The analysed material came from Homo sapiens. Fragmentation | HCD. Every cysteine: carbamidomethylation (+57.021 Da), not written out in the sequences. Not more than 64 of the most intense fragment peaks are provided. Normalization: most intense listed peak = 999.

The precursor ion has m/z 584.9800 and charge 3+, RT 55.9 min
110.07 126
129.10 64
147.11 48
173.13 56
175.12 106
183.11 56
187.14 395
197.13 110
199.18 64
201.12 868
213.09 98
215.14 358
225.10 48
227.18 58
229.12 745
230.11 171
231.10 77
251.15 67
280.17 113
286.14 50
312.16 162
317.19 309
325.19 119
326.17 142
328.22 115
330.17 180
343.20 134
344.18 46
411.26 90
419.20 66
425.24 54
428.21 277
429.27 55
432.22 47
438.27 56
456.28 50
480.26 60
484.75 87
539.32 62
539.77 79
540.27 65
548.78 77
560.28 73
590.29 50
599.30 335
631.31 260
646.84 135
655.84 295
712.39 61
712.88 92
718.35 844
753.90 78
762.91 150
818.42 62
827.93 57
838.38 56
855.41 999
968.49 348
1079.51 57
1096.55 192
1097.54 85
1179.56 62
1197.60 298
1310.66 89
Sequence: VETLLTQLHSAQDAAR, confident, 99%
Formula: C74H125N23O26; Theoretical neutral mass: 1751.9166 Da; Explained intensity: 91%; Taxon: Homo sapiens; Measured neutral mass: 1751.918 Da; Order not shown by the fragments: V1-E2
Peak assignments: imm(H) at 110.07, y(1) at 175.12, TL-CO internal at 187.14, TL-H2O internal at 197.13, LL-CO internal at 199.18, a(2) at 201.12, ET-H2O internal at 213.09, TL internal at 215.14, HS internal at 225.10, LL internal at 227.18, b(2) at 229.12, TQ internal at 230.11, ET internal at 231.10, LH internal at 251.15, b(3)-H2O at 312.16, y(3) at 317.19, LTQ-H2O internal at 325.19, ETL-H2O internal at 326.17, TLL internal at 328.22, b(3) at 330.17, LTQ internal at 343.20, ETL internal at 344.18, y(8)-H2O^2 at 419.20, b(4)-H2O at 425.24, y(8)^2 at 428.21, TLLT internal at 429.27, y(4) at 432.22, LLTQ internal at 456.28, TQLH internal at 480.26, y(9)^2 at 484.75, y(10)-H2O^2 at 539.77, y(10)-NH3^2 at 540.27, y(10)^2 at 548.78, y(5) at 560.28, y(11)-H2O^2 at 590.29, y(11)^2 at 599.30, y(6) at 631.31, y(12)-H2O^2 at 646.84, y(12)^2 at 655.84, y(13)^2 at 712.39, y(13)^2 M+1 at 712.88, y(7) at 718.35, y(14)-H2O^2 at 753.90, y(14)^2 at 762.91, y(15)-H2O^2 at 818.42, y(8)-NH3 at 838.38, y(8) at 855.41, y(9) at 968.49, y(10) at 1096.55, y(11) at 1197.60